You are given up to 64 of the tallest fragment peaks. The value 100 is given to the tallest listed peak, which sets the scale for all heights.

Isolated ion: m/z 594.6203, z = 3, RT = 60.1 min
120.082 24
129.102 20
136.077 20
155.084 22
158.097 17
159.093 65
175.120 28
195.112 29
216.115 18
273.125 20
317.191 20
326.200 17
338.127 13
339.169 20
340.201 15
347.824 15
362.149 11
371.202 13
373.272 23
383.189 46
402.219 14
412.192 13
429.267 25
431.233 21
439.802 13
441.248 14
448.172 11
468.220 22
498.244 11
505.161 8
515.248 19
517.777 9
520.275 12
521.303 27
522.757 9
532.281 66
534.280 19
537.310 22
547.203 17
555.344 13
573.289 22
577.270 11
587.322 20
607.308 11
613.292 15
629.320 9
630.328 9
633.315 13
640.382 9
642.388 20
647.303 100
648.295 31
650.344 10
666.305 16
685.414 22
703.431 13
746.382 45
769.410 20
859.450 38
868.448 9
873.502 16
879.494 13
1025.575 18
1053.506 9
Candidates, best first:
* ATEYSNAWLVDTNAAR 90%
Mass error: +0.6 ppm
Intensity explained: 34%
Backbone bonds with an ion: 7 of 15
From protein: Cmt2 (cmt2, Q8NLR1)
Location: 97-112
Neutral mass: 1780.839 Da
Stretches of unproven order: A1-W8
Peaks accounted for:
y1 175.120
y3 317.191
y4 431.233
y5 532.281
y6 647.303
y7 746.382
y8 859.450
y5-NH3 515.248
y11-NH3(2+) 607.308
b2-H2O 155.084
imm. Y 136.077
imm. W 159.093

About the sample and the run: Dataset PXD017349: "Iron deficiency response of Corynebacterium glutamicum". The specimen is from Corynebacterium glutamicum ATCC 13032. Experimental condition: strain: ATCC 13032; genotype: wild type; material: cells; medium: glucose minimal medium; time: late exponential phase; treatment: regular iron; dose: 36 µM iron. The peptides result from digestion with trypsin. Mass spectrometer used: TripleTOF 6600.